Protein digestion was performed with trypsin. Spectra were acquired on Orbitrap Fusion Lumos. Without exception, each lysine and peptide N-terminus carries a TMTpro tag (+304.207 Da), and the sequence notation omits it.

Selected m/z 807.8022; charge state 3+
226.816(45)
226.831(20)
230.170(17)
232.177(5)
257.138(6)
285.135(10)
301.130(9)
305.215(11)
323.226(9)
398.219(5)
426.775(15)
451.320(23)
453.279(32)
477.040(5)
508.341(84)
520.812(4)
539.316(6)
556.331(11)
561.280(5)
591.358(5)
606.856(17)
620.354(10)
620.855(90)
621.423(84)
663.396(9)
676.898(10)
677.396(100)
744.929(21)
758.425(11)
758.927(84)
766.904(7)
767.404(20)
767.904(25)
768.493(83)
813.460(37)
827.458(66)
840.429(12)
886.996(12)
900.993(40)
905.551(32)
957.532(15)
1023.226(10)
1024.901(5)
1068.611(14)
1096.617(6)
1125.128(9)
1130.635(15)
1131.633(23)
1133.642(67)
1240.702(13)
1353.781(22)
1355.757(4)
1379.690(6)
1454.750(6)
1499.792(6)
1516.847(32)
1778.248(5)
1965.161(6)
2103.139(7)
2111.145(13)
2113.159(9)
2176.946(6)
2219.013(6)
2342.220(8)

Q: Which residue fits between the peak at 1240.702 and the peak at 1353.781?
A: Observed difference: 113.079. Matching residue: leucine or isoleucine (L/I). Residue mass: 113.084.

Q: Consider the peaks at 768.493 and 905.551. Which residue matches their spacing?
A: Gap 137.058: histidine (H), residue mass 137.059.

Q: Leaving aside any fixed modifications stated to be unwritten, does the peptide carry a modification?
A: No modification to report.

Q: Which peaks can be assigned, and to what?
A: 451.320 y1 +K | 508.341 y2 +G | 621.423 y3 +I | 768.493 y4 +F | 905.551 y5 +H | 453.279 y5²⁺ | 1068.611 y6 +Y | 591.358 y7²⁺ +L | 426.775 b2²⁺ +KD | 520.812 b4²⁺ +ST | 556.331 b5²⁺ +A | 1240.702 b6 +E | 620.855 b6²⁺ | 1353.781 b7 +L | 677.396 b7²⁺ | 1516.847 b8 +Y | 758.927 b8²⁺ | 827.458 b9²⁺ +H | 900.993 b10²⁺ +F | 957.532 b11²⁺ +I | 257.138 internal HF-CO | 285.135 internal HF | 301.130 internal YH | 398.219 internal HFI | 561.280 internal LYHF | 305.215 cleaved tag

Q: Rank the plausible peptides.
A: KDSTAELYHFIGK [confident, 99%]

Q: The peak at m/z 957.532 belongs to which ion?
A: The ion b11²⁺ accounts for m/z 957.532: the first 11 residues (KDSTAELYHFI), charge 2+.

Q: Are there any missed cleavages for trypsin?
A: The sequence shows 1: after K1.

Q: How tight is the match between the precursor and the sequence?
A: Expected m/z 807.8035; deviation -1.6 ppm.

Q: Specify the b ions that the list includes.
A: b2, b4, b5, b6, b7, b8, b9, b10 and b11.